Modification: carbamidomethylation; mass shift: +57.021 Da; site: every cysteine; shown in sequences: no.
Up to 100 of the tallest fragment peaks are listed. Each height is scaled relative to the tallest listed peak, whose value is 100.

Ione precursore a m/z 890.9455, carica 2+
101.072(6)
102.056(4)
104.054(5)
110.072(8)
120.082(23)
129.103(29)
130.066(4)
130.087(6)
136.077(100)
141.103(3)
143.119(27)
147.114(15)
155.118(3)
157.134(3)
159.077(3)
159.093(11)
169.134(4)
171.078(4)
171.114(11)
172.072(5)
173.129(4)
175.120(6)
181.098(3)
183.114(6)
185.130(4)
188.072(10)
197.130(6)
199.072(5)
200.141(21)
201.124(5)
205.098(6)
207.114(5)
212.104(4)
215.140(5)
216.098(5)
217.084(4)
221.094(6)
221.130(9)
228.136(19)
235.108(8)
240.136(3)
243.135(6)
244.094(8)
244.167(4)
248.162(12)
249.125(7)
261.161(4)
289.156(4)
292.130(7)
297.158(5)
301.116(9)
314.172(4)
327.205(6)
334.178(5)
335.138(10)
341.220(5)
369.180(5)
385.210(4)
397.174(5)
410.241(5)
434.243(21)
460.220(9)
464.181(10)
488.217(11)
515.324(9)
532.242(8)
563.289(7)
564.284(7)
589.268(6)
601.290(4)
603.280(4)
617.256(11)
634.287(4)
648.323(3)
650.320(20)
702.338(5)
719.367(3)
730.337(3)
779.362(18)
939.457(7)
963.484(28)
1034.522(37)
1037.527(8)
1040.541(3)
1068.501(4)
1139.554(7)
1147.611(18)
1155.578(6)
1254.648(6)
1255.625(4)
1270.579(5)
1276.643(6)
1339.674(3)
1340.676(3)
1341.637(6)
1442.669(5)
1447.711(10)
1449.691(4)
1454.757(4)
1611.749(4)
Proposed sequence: GIYGNELAAIESEWTK
Confidence: 99%
Theoretical neutral mass: 1779.8679 Da
Precursor mass error: +4.8 ppm
Matched intensity: 57%
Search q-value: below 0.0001
Organism: Candida albicans
Observed mass: 1779.876 Da
Residues the ladder does not order: G1-I2, G4-N5, A9-I10
Peak identities: y1 at 147.11 | y2 at 248.16 | y3 at 434.24 | y4 at 563.29 | y5 at 650.32 | y6 at 779.36 | y8 at 963.48 | y9 at 1034.52 | y10 at 1147.61 | y11 at 1276.64 | y13 at 1447.71 | b2 at 171.11 | b3 at 334.18 | b6 at 634.29 | y1-H2O at 129.10 | y1-NH3 at 130.09 | b5-NH3 at 488.22 | b6-NH3 at 617.26 | a2 at 143.12 | int LA-CO at 157.13 | int GN at 172.07 | int LA at 185.13 | int ES-H2O at 199.07 | int EL-CO at 215.14 | int NE-CO at 216.10 | int ES at 217.08 | int YG at 221.09 | int EL at 243.14 | int NE at 244.09 | int GNE at 301.12 | int ELA at 314.17 | int YGN at 335.14 | int ELAA at 385.21 | int YGNE at 464.18 | immonium E at 102.06 | immonium Y at 136.08 | immonium W at 159.09

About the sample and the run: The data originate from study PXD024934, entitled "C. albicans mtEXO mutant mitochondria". The specimen is from Candida albicans. Sample details: material: isolated mitochondria; extract: FASP trypsin digest. Enzyme: trypsin. Which instrument and fragmentation? LTQ Orbitrap Elite and HCD.